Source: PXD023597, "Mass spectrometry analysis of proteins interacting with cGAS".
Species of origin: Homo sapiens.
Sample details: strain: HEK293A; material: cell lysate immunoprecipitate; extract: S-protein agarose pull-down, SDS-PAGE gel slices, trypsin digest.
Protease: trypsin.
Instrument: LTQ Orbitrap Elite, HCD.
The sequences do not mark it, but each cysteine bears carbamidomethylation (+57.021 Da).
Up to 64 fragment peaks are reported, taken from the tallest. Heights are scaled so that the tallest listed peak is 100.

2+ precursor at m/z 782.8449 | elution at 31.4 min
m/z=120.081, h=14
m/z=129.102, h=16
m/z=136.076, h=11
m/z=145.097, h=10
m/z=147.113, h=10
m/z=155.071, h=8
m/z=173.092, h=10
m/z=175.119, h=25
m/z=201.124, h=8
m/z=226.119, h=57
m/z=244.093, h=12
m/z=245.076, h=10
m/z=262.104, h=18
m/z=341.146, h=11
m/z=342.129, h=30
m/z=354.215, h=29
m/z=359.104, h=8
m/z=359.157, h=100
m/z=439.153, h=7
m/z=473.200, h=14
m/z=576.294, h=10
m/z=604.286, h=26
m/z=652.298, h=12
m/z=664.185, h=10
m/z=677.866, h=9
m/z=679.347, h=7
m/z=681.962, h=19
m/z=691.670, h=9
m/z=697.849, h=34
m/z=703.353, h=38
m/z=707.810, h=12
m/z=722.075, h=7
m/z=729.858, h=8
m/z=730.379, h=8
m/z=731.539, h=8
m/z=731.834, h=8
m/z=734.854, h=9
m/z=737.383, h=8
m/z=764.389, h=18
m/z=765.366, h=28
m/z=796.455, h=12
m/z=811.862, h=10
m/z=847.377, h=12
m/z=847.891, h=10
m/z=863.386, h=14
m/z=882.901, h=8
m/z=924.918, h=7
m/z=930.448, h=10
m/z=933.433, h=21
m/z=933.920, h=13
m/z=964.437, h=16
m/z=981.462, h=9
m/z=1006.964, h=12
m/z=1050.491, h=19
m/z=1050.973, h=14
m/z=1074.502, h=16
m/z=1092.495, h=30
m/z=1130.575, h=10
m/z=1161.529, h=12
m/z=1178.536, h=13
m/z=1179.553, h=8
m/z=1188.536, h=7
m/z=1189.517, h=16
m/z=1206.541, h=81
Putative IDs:
1) TAFFHVCTQNPQD (0.99)
Modifications: only the fixed ones; Monoisotopic mass: 1563.6776 Da; Precursor mass error: -1.5 ppm; Explained intensity: 52%; Backbone bonds with an ion: 8 of 12; Residues the ladder does not order: T1-A2, F3-H5, Q12-D13
Annotated peaks:
m/z=120.081, h=14, id=immonium F
m/z=129.102, h=16, id=unknown
m/z=136.076, h=11, id=unknown
m/z=145.097, h=10, id=a2
m/z=147.113, h=10, id=unknown
m/z=155.071, h=8, id=unknown
m/z=173.092, h=10, id=b2
m/z=175.119, h=25, id=unknown
m/z=201.124, h=8, id=unknown
m/z=226.119, h=57, id=internal PQ
m/z=244.093, h=12, id=y2-18
m/z=245.076, h=10, id=y2-17
m/z=262.104, h=18, id=y2
m/z=341.146, h=11, id=y3-18
m/z=342.129, h=30, id=y3-17
m/z=354.215, h=29, id=unknown
m/z=359.104, h=8, id=unknown
m/z=359.157, h=100, id=y3
m/z=439.153, h=7, id=unknown
m/z=473.200, h=14, id=y4
m/z=576.294, h=10, id=a5
m/z=604.286, h=26, id=b5
m/z=652.298, h=12, id=b11^2+
m/z=664.185, h=10, id=unknown
m/z=677.866, h=9, id=unknown
m/z=679.347, h=7, id=unknown
m/z=681.962, h=19, id=unknown
m/z=691.670, h=9, id=unknown
m/z=697.849, h=34, id=unknown
m/z=703.353, h=38, id=b6
m/z=707.810, h=12, id=b12-17^2+
m/z=722.075, h=7, id=unknown
m/z=729.858, h=8, id=unknown
m/z=730.379, h=8, id=unknown
m/z=731.539, h=8, id=unknown
m/z=731.834, h=8, id=unknown
m/z=734.854, h=9, id=unknown
m/z=737.383, h=8, id=unknown
m/z=764.389, h=18, id=unknown
m/z=765.366, h=28, id=unknown
m/z=796.455, h=12, id=unknown
m/z=811.862, h=10, id=unknown
m/z=847.377, h=12, id=unknown
m/z=847.891, h=10, id=unknown
m/z=863.386, h=14, id=b7
m/z=882.901, h=8, id=unknown
m/z=924.918, h=7, id=unknown
m/z=930.448, h=10, id=unknown
m/z=933.433, h=21, id=unknown
m/z=933.920, h=13, id=unknown
m/z=964.437, h=16, id=b8
m/z=981.462, h=9, id=unknown
m/z=1006.964, h=12, id=unknown
m/z=1050.491, h=19, id=unknown
m/z=1050.973, h=14, id=unknown
m/z=1074.502, h=16, id=unknown
m/z=1092.495, h=30, id=b9
m/z=1130.575, h=10, id=unknown
m/z=1161.529, h=12, id=unknown
m/z=1178.536, h=13, id=a10
m/z=1179.553, h=8, id=unknown
m/z=1188.536, h=7, id=b10-18
m/z=1189.517, h=16, id=b10-17
m/z=1206.541, h=81, id=b10